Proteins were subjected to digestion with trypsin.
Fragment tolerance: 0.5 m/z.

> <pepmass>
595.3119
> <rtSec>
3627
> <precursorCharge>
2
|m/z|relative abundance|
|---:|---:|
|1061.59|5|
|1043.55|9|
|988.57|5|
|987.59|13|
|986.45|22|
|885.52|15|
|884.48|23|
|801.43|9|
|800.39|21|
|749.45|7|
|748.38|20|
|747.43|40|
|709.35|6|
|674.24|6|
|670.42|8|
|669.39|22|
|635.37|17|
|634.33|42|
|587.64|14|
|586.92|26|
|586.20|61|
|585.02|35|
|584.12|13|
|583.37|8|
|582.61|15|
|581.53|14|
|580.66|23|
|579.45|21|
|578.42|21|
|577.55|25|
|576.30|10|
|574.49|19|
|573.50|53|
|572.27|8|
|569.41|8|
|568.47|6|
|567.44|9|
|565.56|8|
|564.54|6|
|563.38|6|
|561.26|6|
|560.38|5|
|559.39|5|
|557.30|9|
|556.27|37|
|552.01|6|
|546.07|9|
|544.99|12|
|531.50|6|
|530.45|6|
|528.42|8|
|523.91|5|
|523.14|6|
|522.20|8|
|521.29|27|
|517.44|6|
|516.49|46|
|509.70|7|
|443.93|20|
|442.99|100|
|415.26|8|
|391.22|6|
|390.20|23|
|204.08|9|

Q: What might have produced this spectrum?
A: TGFHIIMWGK (prob. 98%)

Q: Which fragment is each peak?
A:
204.08  y_2
390.20  y_3
521.29  y_4
634.33  y_5
747.43  y_6
884.48  y_7
442.99  y_7 2+
516.49  y_8 2+
544.99  y_9 2+
556.27  b_5
669.39  b_6
800.39  b_7
986.45  b_8
1043.55  b_9
415.26  a_4
586.20  p-H2O 2+
391.22  y_3 isotope
522.20  y_4 isotope
557.30  b_5 isotope
635.37  y_5 isotope
670.42  b_6 isotope
748.38  y_6 isotope
801.43  b_7 isotope
885.52  y_7 isotope
987.59  b_8 isotope

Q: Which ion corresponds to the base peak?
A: Peak at m/z 442.99, assigned y_7 2+: the last 7 residues (HIIMWGK), charge 2+.

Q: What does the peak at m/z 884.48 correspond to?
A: m/z 884.48, ion y_7, the last 7 residues (HIIMWGK), charge 1+.

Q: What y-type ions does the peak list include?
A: y2, y3, y4, y5, y6, y7, y8 and y9.

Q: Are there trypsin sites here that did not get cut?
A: None.